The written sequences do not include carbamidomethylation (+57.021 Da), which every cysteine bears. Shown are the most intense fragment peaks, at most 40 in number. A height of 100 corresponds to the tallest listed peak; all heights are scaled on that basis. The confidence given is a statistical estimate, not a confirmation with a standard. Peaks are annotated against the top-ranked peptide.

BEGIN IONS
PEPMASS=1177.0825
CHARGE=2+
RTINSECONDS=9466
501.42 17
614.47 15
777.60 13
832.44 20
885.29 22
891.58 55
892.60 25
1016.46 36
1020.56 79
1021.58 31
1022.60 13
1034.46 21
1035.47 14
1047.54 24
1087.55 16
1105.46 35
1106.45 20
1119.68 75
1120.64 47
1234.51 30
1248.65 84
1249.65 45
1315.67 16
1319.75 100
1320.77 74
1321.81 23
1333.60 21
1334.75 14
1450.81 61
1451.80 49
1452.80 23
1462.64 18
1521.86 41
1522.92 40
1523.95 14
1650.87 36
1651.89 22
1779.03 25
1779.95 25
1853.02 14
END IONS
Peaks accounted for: 501.42 y4, 614.47 y5, 777.60 y6, 832.44 b8, 885.29 b9-H2O, 891.58 y7, 892.60 y7 isotope, 1016.46 b10-H2O, 1020.56 y8, 1021.58 y8 isotope, 1034.46 b10, 1035.47 b10 isotope, 1047.54 y18^2, 1087.55 b11-H2O, 1105.46 b11, 1106.45 b11 isotope, 1119.68 y9, 1120.64 y9 isotope, 1234.51 b12, 1248.65 y10, 1249.65 y10 isotope, 1315.67 b13-H2O, 1319.75 y11, 1320.77 y11 isotope, 1333.60 b13, 1334.75 b13 isotope, 1450.81 y12, 1451.80 y12 isotope, 1462.64 b14, 1521.86 y13, 1522.92 y13 isotope, 1650.87 y14, 1651.89 y14 isotope, 1779.03 y15, 1779.95 y15 isotope, 1853.02 b17
Sequence: TSATDVQEAMAEVENYLQILK (confidence 0.99)
Mods: none | Chemical formula: C101H165N25O37S | Theoretical neutral mass: 2352.1519 Da | Bonds covered: 13 of 20 | Neutral mass: 2352.150 Da

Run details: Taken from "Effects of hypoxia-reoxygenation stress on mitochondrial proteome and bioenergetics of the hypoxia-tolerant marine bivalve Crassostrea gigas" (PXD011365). The sample was obtained from Magallana gigas. Digested with trypsin. Acquired with CID fragmentation. Expect fragment mass errors of up to 0.5 m/z.